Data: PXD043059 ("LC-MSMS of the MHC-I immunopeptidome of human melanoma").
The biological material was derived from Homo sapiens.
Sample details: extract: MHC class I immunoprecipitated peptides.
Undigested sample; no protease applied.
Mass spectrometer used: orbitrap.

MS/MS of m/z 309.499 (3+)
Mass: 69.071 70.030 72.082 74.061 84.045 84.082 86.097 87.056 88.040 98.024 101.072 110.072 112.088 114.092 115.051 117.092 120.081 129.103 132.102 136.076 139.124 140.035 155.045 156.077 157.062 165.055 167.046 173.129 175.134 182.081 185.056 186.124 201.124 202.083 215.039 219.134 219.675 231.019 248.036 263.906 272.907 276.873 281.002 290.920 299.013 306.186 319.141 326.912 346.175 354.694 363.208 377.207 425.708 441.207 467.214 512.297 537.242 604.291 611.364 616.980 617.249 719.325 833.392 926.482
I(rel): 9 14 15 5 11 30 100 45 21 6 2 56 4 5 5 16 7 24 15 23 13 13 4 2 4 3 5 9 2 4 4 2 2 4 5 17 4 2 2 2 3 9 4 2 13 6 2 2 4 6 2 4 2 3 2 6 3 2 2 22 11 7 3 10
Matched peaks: 132.102 y1 +L; 219.134 y2 +S; 512.297 y4 +RH; 611.364 y5 +V; 306.186 y5++; 363.208 y6++ +N; 202.083 b2 +NS; 114.092 y1-H2O; 201.124 y2-H2O; 354.694 y6-NH3++; 185.056 b2-NH3; 87.056 a1; 926.482 p; 72.082 imm V; 86.097 imm L/I; 110.072 imm H; 112.088 imm R-NH3
Possible peptides: {"NSNVRHSL": "99%"}
Modifications: none; Chemical formula: C37H63N15O13; Share of listed intensity explained: 46%; Bond coverage: 5 of 7; Source protein: Galactokinase (GALK1, P51570); Protein positions: 224-231; Taxon: Homo sapiens; Measured neutral mass: 925.475 Da; Order not fixed by the main ion series: N1-S2, R5-H6